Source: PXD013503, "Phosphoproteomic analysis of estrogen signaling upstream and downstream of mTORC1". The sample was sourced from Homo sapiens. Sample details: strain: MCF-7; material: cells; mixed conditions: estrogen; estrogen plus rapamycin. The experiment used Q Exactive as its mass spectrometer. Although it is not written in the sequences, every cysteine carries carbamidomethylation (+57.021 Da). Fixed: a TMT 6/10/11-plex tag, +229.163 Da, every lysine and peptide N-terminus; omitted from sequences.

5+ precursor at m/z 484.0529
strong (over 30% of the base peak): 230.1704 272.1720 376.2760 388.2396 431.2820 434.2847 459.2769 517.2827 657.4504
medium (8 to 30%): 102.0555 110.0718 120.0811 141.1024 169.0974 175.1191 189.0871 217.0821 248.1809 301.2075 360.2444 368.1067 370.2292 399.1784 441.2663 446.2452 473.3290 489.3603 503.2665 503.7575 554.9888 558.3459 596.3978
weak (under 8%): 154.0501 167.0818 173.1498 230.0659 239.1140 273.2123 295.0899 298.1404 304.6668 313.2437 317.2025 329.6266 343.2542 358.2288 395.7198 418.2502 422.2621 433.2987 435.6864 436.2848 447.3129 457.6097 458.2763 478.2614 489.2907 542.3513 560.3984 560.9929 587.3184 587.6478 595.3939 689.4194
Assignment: ASAVSELS[Phospho]PRERS[Phospho]PALK, tentative; ASAVS[Phospho]ELSPRERS[Phospho]PALK, speculative; ASAVS[Phospho]ELS[Phospho]PRERSPALK, speculative
From protein: Thyroid hormone receptor-associated protein 3 (THRAP3, Q9Y2W1); Position in protein: 236-252
Ions assigned for the leading candidate: E immonium = 102.0555 | cleaved tag = 230.1704 | a1 = 273.2123 | b1 = 301.2075 | a2 = 360.2444 | b2-H2O = 370.2292 | y1 = 376.2760 | b2 = 388.2396 | a3 = 431.2820 | b3-H2O = 441.2663 | b3 = 459.2769 | y2 = 489.3603 | b4 = 558.3459 | y3 = 560.3984 | y4 = 657.4504